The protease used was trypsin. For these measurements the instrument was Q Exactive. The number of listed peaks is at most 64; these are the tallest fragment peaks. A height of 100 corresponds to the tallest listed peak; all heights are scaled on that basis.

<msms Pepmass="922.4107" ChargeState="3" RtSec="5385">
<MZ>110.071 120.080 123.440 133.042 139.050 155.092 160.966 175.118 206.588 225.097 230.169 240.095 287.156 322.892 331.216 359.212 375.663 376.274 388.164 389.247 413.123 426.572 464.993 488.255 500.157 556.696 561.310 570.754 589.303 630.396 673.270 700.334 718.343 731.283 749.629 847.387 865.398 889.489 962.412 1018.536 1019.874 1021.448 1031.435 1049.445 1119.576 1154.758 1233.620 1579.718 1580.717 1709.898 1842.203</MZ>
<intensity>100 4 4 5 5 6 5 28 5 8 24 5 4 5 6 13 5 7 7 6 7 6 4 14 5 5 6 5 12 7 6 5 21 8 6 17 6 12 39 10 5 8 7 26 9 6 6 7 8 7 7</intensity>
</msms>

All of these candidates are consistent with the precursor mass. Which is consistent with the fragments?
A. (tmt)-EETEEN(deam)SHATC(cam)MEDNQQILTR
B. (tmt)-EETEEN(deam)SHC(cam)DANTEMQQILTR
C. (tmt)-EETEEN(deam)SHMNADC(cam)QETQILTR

B
Number of matched b and y ions: 11 for A, 16 for B and 11 for C.

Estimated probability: 99%
Fragment ions: 110.07 [immonium H]; 133.04 [immonium C(cam)]; 175.12 [y1]; 225.10 [int SH]; 230.17 [intact tag]; 331.22 [a1]; 359.21 [b1]; 388.16 [int MQQ]; 389.25 [y3]; 413.12 [int HC(cam)D]; 488.26 [b2]; 500.16 [int N(deam)SHC(cam)]; 561.31 [a3]; 589.30 [b3]; 630.40 [y5]; 700.33 [b4-H2O]; 718.34 [b4]; 731.28 [b10^2]; 847.39 [b5]; 889.49 [y7]; 962.41 [b6]; 1018.54 [y8]; 1021.45 [a7]; 1031.44 [b7-H2O]; 1049.45 [b7]; 1119.58 [y9]; 1233.62 [y10]; 1579.72 [y13]; 1580.72 [y13+i]